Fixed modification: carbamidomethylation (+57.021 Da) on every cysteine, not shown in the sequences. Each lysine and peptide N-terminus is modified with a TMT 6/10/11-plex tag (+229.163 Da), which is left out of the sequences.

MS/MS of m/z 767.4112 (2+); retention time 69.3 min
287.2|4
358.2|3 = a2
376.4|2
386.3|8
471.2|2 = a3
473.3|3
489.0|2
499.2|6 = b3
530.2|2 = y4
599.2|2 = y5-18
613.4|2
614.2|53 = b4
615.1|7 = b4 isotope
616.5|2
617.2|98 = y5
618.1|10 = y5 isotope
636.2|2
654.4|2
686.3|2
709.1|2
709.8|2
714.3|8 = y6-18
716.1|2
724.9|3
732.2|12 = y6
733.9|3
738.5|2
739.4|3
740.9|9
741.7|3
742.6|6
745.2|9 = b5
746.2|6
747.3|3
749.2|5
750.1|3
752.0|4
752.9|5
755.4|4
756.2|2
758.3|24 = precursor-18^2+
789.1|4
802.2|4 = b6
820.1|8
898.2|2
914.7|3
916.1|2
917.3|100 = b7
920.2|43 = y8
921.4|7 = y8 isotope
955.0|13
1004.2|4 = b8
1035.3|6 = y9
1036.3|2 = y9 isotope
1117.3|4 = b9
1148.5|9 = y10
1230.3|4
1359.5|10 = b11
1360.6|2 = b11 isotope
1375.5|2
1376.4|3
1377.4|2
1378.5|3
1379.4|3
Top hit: GVIDMGN(deam)SLIER
Est. probability: 99%
Runners-up: none in contention
Mods: deamidation on N7
Mass error: +0.5 ppm
Explained intensity: 75%
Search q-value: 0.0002
Species: Mus musculus
Measured neutral mass: 1532.808 Da
Residues whose order the peaks leave open: G1-V2, I10-E11

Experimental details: The sample material stems from Mus musculus. The proteins had been digested by trypsin. Frag. method: CID. The fragment scans are low resolution (about ±0.5 m/z).